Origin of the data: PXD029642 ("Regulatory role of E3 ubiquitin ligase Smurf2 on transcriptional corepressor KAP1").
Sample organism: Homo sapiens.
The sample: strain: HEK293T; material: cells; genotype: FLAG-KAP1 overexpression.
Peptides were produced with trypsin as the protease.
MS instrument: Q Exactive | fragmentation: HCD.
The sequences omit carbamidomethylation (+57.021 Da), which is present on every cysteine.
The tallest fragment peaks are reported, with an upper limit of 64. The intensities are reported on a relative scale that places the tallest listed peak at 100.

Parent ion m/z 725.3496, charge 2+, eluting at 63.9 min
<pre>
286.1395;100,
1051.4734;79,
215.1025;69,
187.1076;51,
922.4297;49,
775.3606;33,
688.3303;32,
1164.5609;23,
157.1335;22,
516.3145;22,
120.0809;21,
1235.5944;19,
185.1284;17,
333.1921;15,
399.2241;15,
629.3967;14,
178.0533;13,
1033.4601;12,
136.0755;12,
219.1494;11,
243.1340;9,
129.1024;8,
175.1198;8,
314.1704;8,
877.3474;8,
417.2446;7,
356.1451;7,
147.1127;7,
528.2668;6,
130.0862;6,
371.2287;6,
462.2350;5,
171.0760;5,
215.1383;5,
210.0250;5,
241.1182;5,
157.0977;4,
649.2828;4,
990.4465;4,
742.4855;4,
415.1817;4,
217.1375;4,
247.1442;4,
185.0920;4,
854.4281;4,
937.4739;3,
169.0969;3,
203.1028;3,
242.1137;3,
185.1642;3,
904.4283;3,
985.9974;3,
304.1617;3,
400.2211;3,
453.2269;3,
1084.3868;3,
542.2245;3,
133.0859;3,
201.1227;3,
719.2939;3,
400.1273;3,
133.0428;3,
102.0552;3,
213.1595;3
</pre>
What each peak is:
- y1, 147.1127
- y2, 333.1921
- y3, 462.2350
- y5, 688.3303
- y6, 775.3606
- y7, 922.4297
- y8, 1051.4734
- y9, 1164.5609
- y10, 1235.5944
- b2, 215.1025
- b3, 286.1395
- b4, 399.2241
- b5, 528.2668
- y1-H2O, 129.1024
- y1-NH3, 130.0862
- y7-H2O, 904.4283
- y8-H2O, 1033.4601
- a2, 187.1076
- a4, 371.2287
- SP-CO internal, 157.0977
- AI-CO internal, 157.1335
- SP internal, 185.0920
- AI internal, 185.1284
- IE-CO internal, 215.1383
- IE internal, 243.1340
- AIE internal, 314.1704
- PEE internal, 356.1451
- PEEW internal, 542.2245
- immonium E, 102.0552
- immonium F, 120.0809
Candidate: DVAIEFSPEEWK [99%]
Modified residues: none
Formula: C67H96N14O22
Calculated monoisotopic mass: 1448.6824 Da
Mass error: +1.6 ppm
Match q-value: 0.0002
Precursor neutral mass: 1448.685 Da